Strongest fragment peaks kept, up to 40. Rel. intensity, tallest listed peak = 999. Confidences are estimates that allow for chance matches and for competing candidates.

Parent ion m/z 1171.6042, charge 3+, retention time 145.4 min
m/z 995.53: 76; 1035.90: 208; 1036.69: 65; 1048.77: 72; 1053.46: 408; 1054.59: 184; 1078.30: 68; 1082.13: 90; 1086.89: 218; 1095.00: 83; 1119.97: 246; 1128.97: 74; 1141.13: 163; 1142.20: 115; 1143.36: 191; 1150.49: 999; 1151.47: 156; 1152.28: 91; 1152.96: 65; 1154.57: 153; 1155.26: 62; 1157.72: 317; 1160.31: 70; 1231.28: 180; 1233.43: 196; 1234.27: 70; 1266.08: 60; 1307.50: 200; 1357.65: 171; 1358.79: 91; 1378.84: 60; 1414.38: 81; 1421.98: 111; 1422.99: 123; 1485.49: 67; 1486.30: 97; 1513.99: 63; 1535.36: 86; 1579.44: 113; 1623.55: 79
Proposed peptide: [Carbamyl]-LISGEQETFFFTPHTIDKPLDPAVLNVPSEK
Confidence: speculative, 30%
Measured neutral mass: 3511.791 Da
Matched peaks:
m/z 995.53: 76 ?; 1035.90: 208 y19++; 1036.69: 65 ?; 1048.77: 72 ?; 1053.46: 408 y10; 1054.59: 184 y10 M+1; 1078.30: 68 ?; 1082.13: 90 y29+++; 1086.89: 218 ?; 1095.00: 83 ?; 1119.97: 246 ?; 1128.97: 74 ?; 1141.13: 163 ?; 1142.20: 115 ?; 1143.36: 191 ?; 1150.49: 999 y21-H2O++ or y11-H2O; 1151.47: 156 ?; 1152.28: 91 ?; 1152.96: 65 ?; 1154.57: 153 ?; 1155.26: 62 ?; 1157.72: 317 ?; 1160.31: 70 ?; 1231.28: 180 ?; 1233.43: 196 y22++; 1234.27: 70 ?; 1266.08: 60 ?; 1307.50: 200 ?; 1357.65: 171 y24++; 1358.79: 91 ?; 1378.84: 60 y13; 1414.38: 81 ?; 1421.98: 111 y25++; 1422.99: 123 ?; 1485.49: 67 ?; 1486.30: 97 ?; 1513.99: 63 ?; 1535.36: 86 ?; 1579.44: 113 ?; 1623.55: 79 ?

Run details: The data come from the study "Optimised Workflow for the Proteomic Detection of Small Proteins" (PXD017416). The sample material stems from Bacillus subtilis subsp. subtilis str. 168. Sample details: strain: 168 trp+; material: cells; extract: Lys-C digest; method: LTQ Orbitrap Elite, CID. The technique used to fragment the peptides was CID. The fragment scans are low resolution (about ±0.5 m/z).